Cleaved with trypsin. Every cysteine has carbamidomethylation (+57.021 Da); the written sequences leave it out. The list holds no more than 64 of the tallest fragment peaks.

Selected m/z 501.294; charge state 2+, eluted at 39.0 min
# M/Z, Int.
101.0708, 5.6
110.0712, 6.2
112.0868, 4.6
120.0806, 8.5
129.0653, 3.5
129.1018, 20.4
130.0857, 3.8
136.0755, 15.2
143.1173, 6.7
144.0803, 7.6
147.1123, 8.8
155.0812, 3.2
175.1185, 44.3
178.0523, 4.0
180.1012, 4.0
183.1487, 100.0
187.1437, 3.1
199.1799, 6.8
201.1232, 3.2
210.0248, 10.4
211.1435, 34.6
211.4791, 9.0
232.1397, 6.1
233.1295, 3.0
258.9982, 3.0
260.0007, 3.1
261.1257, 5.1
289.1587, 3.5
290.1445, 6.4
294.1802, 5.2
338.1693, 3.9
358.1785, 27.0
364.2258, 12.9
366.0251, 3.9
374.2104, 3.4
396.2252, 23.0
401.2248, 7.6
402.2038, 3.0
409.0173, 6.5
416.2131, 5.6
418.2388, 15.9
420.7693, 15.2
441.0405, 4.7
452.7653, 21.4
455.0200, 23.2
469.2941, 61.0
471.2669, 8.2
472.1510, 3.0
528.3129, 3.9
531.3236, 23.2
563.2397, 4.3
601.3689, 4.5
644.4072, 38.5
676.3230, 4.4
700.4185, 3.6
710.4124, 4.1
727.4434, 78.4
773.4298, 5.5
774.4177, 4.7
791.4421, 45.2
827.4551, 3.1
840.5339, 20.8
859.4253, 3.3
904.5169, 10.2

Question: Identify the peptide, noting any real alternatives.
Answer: PIM[+15.9949]LLKDR, 0.99

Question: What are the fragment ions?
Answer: 112.09 -> immonium R-NH3, 175.12 -> y1, 183.15 -> a2, 211.14 -> b2, 233.13 -> IM[+15.9949]-CO internal, 261.13 -> IM[+15.9949] internal, 290.14 -> y2, 294.18 -> b3-CH4SO, 358.18 -> b3, 364.23 -> y6-CH4SO++, 374.21 -> IM[+15.9949]L internal, 396.23 -> y6++, 418.24 -> y3, 420.77 -> y7-CH4SO++, 452.77 -> y7++, 469.29 -> prec-CH4SO++, 471.27 -> b4, 531.32 -> y4, 644.41 -> y5, 727.44 -> y6-CH4SO, 773.43 -> y6-H2O, 774.42 -> y6-NH3, 791.44 -> y6, 840.53 -> y7-CH4SO

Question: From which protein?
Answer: Pyruvate dehydrogenase E1 component subunit alpha, somatic form, mitochondrial (Pdha1, P35486, Mus musculus), residues 316 to 323; it is shared, with other genes numbering 2.